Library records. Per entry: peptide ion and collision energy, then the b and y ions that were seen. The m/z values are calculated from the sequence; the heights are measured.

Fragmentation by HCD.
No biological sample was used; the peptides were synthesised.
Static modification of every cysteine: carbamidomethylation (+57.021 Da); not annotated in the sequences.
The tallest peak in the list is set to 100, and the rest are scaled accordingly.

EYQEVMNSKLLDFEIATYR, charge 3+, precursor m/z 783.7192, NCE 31
175.1190	42	y1
293.1132	6	b2
338.1823	11	y2
421.1718	20	b3
439.2299	32	y3
510.2671	64	y4
550.2144	15	b4
564.2902	8	y9(2+)
623.3511	70	y5
684.8797	14	y11(2+)
728.3958	18	y12(2+)
752.3937	58	y6
780.3232	6	b6
785.4172	38	y13(2+)
850.9374	58	y14(2+)
899.4622	70	y7
900.4717	53	y15(2+)
955.9639	12	b16(2+)
964.9930	36	y16(2+)
1014.4891	100	y8
1029.0222	14	y17(2+)
1110.5540	14	y18(2+)
1127.5731	64	y9
1222.5773	9	b10
1240.6572	48	y10
1368.7522	11	y11
1455.7842	12	y12
1569.8271	11	y13

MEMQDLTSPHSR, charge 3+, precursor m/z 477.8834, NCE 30
175.1190	12	y1
200.1086	11	y3(2+)
248.6350	25	y4(2+)
261.0904	80	b2
262.1510	17	y2
292.1510	8	y5(2+)
342.6748	9	y6(2+)
392.1308	5	b3
399.2099	23	y3
456.7303	16	y8(2+)
496.2627	93	y4
520.1894	2	b4
520.7596	15	y9(2+)
583.2947	79	y5
586.2798	23	y10(2+)
635.2164	11	b5
650.8011	7	y11(2+)
684.3423	100	y6
797.4265	37	y7
912.4534	75	y8
1040.5120	13	y9

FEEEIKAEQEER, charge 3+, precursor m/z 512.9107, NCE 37
175.1190	17	y1
277.1183	19	b2
304.1616	22	y2
406.1609	2	b3
433.2041	7	y3
445.2223	29	y7(2+)
501.7644	10	y8(2+)
535.2035	1	b4
561.2627	20	y4
566.2856	3	y9(2+)
630.8069	8	y10(2+)
690.3053	32	y5
695.3282	6	y11(2+)
761.3424	100	y6
889.4374	47	y7
1002.5214	12	y8
1131.5641	3	y9

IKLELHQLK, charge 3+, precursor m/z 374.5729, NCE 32
147.1128	71	y1
242.1863	24	b2
260.1969	33	y2
263.1608	23	y4(2+)
319.7029	41	y5(2+)
355.2704	4	b3
384.2242	13	y6(2+)
388.2554	56	y3
431.7609	4	b7(2+)
440.7662	30	y7(2+)
484.3130	12	b4
504.8137	25	y8(2+)
525.3143	95	y4
638.3984	86	y5
767.4410	100	y6
862.5145	9	b7
880.5251	51	y7